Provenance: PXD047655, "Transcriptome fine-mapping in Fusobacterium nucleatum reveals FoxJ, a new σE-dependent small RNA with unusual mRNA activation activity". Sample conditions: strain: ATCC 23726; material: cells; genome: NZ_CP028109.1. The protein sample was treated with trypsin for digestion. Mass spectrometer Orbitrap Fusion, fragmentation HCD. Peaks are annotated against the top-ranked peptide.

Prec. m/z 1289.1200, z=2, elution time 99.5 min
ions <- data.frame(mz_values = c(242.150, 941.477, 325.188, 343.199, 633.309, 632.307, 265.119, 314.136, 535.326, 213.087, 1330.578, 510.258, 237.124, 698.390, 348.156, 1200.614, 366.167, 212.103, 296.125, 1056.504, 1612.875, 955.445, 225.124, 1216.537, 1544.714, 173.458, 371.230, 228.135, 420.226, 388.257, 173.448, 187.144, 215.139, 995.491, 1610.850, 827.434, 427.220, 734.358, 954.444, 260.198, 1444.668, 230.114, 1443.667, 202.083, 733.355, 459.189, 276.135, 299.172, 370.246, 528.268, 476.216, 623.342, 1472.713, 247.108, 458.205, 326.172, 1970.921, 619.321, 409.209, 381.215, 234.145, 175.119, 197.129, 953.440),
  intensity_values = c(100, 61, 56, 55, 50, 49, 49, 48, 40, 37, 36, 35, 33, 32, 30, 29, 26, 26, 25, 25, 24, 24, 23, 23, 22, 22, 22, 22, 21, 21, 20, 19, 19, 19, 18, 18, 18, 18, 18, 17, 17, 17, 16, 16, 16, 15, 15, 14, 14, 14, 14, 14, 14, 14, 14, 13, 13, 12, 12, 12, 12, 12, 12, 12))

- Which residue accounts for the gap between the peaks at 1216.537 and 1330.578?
  The spacing of 114.041 matches asparagine (N), whose residue mass is 114.043.

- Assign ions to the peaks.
  m/z 242.15: b2
m/z 941.48: y7
m/z 325.19: b3-H2O
m/z 343.20: b3
m/z 314.14: internal TPD
m/z 535.33: y4
m/z 1330.58: y10
m/z 698.39: y5
m/z 348.16: internal TYT-H2O
m/z 366.17: internal TYT
m/z 296.13: internal TPD-H2O
m/z 1056.50: y8
m/z 225.12: b2-NH3
m/z 1216.54: y9
m/z 1544.71: y12
m/z 371.23: y3-NH3
m/z 388.26: y3
m/z 827.43: y6
m/z 427.22: internal PDTL
m/z 260.20: y2
m/z 1444.67: y11 iso1
m/z 1443.67: y11
m/z 370.25: y3-H2O
m/z 528.27: internal PDTLT
m/z 326.17: b3-NH3
m/z 1970.92: y16

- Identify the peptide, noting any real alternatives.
  IQTYTPDTLTLNC(cam)N(deam)NEYFQIK
Confidence: 95%

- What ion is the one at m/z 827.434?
  m/z 827.434 is identified as y6, representing the last 6 residues (EYFQIK), charge 1+.

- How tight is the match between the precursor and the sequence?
  Using the theoretical m/z of 1289.1125, one obtains an error of +5.8 ppm.